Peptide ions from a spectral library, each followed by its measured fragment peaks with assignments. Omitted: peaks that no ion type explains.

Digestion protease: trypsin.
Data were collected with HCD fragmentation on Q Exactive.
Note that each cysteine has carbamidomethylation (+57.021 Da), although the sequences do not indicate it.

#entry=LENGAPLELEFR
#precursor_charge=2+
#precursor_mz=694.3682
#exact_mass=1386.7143
m/z, Intensity, Annotation
120.0804, 10, imm F
158.0931, 2, y1-NH3+
172.0710, 9, int NG
175.1190, 16, y1+
183.1487, 7, int PL-CO
211.1436, 4, int PL
215.1384, 31, a2+
243.1074, 15, int NGA
243.1333, 20, b2+
283.1028, 8, int ENG-H2O
301.1133, 4, int ENG
305.1614, 3, y2-NH3+
322.1872, 17, y2+
340.1858, 4, int PLE
357.1719, 2, b3+
372.1506, 3, int ENGA
414.1953, 3, b4+
451.2297, 4, y3+
452.2514, 9, y7++
516.2870, 6, y9++
564.3104, 13, y4+
582.3151, 5, int PLELE
806.4331, 5, y6+
886.4706, 4, y7-NH3+
903.4916, 100, y7+
957.5063, 2, y8-NH3+
974.5206, 6, y8+
1031.5630, 10, y9+
1128.5640, 4, y10-NH3+
1145.5950, 23, y10+
P(correct): 0.99

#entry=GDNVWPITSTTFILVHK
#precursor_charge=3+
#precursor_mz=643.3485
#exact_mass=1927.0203
m/z, Intensity, Annotation
110.0713, 24, imm H
120.0803, 13, imm F
129.1027, 6, y1-H2O+
130.0856, 5, y1-NH3+
145.0601, 7, a2+
147.1122, 13, y1+
159.0915, 38, imm W
173.0551, 32, b2+
183.1488, 100, int PI-CO
186.1230, 28, int NV-CO
211.1437, 38, int PI
214.1172, 8, int NV
230.0759, 13, int DN
237.1329, 14, int VH
256.1432, 8, int WP-CO
259.1012, 12, a3+
266.1597, 33, y2-H2O+
269.0866, 12, b3-H2O+
270.0704, 5, b3-NH3+
284.1382, 12, int WP
284.1705, 51, y2+
287.0981, 65, b3+
294.1817, 6, int PIT-H2O
312.1898, 19, int PIT
358.1715, 45, a4+
368.1527, 7, b4-H2O+
383.2379, 20, y3+
386.1683, 23, b4+
397.2199, 9, int WPI
400.1957, 6, int NVW
496.3254, 22, y4+
555.2188, 10, b5-NH3+
572.2460, 9, b5+
609.4032, 16, y5+
678.8952, 23, y12++
756.4756, 12, y6+
771.9363, 8, y13++
857.5173, 12, y7+
958.5583, 13, y8+
1045.6013, 26, y9+
1146.6477, 56, y10+
1259.7162, 13, y11+
1356.7869, 7, y12+
P(correct): 0.99